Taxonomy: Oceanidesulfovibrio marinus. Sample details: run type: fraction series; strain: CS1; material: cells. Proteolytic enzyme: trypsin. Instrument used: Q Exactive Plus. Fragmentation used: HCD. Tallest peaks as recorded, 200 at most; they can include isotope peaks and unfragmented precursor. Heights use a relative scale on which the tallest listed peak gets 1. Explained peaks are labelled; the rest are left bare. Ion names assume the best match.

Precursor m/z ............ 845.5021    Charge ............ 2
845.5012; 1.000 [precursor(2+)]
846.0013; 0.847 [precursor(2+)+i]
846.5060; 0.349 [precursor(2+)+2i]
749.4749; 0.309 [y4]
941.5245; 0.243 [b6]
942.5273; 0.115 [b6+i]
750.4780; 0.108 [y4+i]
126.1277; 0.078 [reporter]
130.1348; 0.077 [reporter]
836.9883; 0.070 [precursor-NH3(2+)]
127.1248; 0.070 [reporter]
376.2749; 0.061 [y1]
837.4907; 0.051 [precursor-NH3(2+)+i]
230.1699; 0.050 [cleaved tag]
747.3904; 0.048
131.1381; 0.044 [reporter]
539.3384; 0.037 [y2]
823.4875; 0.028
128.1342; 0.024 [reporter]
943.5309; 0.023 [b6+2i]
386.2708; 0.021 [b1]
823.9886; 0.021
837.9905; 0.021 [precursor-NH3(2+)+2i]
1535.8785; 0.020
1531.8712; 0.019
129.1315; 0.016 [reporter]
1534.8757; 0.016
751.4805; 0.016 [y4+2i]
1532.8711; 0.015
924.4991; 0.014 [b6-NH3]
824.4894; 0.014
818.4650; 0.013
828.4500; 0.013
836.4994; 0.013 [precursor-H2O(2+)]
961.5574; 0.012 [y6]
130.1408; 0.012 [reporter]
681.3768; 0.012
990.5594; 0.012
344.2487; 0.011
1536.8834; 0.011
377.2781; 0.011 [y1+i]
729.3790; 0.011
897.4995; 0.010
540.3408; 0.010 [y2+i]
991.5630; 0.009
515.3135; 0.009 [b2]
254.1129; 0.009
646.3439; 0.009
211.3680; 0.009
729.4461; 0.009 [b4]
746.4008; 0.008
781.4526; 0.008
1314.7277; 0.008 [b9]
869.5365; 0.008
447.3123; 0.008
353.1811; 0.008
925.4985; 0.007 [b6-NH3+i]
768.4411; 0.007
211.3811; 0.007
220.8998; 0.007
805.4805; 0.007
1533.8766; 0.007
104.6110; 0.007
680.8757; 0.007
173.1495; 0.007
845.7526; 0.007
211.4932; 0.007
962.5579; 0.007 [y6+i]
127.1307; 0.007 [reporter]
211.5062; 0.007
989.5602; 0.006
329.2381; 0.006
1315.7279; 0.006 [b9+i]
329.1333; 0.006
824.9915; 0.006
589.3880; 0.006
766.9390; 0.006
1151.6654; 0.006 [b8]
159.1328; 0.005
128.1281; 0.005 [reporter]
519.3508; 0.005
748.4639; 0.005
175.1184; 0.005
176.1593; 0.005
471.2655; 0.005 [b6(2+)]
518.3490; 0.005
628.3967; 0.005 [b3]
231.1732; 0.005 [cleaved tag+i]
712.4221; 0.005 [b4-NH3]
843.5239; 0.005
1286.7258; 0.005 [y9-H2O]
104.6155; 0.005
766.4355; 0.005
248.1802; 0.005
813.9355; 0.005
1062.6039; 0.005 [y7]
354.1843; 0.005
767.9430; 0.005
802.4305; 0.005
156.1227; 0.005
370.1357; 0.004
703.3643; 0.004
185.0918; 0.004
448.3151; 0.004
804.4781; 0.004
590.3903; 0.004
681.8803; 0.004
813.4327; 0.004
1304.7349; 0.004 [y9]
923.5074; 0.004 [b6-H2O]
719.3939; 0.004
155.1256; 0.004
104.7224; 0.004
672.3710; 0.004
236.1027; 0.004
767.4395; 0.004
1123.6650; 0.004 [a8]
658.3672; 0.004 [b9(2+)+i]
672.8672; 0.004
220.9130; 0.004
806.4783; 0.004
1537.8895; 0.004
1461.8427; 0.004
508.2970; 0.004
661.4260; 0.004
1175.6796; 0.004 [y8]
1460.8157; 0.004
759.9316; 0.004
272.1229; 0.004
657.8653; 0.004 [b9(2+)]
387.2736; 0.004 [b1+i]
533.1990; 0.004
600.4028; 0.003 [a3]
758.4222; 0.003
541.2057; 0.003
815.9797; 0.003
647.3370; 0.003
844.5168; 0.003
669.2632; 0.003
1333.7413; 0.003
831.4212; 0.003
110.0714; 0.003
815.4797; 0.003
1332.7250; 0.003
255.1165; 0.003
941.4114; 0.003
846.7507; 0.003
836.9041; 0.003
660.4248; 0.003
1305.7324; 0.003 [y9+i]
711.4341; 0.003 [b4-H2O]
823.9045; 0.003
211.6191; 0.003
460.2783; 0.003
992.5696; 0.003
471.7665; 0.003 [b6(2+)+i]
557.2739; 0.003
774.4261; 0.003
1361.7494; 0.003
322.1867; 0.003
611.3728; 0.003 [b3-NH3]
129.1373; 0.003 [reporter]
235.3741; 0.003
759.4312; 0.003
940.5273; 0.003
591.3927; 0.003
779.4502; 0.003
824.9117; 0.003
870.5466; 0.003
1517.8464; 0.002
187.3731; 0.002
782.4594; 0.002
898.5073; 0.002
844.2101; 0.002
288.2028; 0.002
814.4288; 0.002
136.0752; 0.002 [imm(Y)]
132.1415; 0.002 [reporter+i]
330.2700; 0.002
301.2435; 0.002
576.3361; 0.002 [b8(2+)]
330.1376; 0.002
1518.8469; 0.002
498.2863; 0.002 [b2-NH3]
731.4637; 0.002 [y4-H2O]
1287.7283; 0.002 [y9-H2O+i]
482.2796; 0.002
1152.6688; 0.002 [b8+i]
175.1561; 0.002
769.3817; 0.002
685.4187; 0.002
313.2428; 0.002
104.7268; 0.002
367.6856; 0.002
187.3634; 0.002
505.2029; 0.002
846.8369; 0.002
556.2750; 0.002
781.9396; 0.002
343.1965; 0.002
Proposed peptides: {"(+229.16)-REITPDPIYK(+229.16)": 0.99}
PTMs: a TMT 6/10/11-plex tag on the N-terminus and a TMT 6/10/11-plex tag on K10
Monoisotopic mass: 1688.9867 Da
Share of listed intensity explained: 83%
From protein: Small ribosomal subunit protein uS7 (rpsG, A0A6P1ZH07)
Protein positions: 10-19
Taxon: Oceanidesulfovibrio marinus
Residues whose order the peaks leave open: P5-D6, P7-I8